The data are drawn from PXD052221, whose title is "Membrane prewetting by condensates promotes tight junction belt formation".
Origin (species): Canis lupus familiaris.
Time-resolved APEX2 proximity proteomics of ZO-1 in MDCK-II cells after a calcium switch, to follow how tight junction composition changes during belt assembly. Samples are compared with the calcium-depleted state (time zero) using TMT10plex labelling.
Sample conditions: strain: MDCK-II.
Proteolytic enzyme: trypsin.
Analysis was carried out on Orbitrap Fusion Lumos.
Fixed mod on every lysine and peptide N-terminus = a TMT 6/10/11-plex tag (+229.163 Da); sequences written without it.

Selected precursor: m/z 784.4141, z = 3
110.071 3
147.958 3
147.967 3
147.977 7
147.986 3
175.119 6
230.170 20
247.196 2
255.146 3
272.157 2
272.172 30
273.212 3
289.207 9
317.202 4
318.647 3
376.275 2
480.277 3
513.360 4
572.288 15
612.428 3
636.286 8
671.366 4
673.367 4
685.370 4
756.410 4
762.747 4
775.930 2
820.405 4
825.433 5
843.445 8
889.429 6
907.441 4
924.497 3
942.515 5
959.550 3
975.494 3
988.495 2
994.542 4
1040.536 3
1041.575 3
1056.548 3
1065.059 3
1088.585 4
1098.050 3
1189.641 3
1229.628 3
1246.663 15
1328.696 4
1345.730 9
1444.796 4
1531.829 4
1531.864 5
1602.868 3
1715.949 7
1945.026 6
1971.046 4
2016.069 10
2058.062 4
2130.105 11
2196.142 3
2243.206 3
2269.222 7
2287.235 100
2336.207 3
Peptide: SM[Oxidation]GDIASVVGTENSKEPR (confident, 99%)
Modified residues: oxidation on M2; Molecular formula: C92[13C]8H169N25[15N]2O35S; Monoisotopic mass: 2350.2204 Da; Intensity explained: 51%; Bonds covered: 12 of 17; Order not shown by the fragments: M2-D4, N13-E16
Fragment assignments: 272.172 y2; 230.170 intact tag; 572.288 b4-CH4SO; 1246.663 y9; 2016.069 b16-CH4SO; 289.207 a1; 1345.730 y10; 636.286 b4; 843.445 b7-CH4SO; 1715.949 y14; 175.119 y1; 889.429 b7-H2O; 942.515 y6-NH3; 673.367 y10^2; 907.441 b7; 1531.829 y12; 317.202 b1; 1971.046 y17-CH4SO; 820.405 b6; 1328.696 y10-NH3; 756.410 b6-CH4SO; 1444.796 y11; 685.370 b5-CH4SO; 1088.585 y7; 1189.641 y8; 1229.628 y9-NH3; 480.277 y6^2; 1041.575 b9-CH4SO; 1602.868 y13; 959.550 y6; 1040.536 b16^2; 255.146 y2-NH3; 988.495 b8-H2O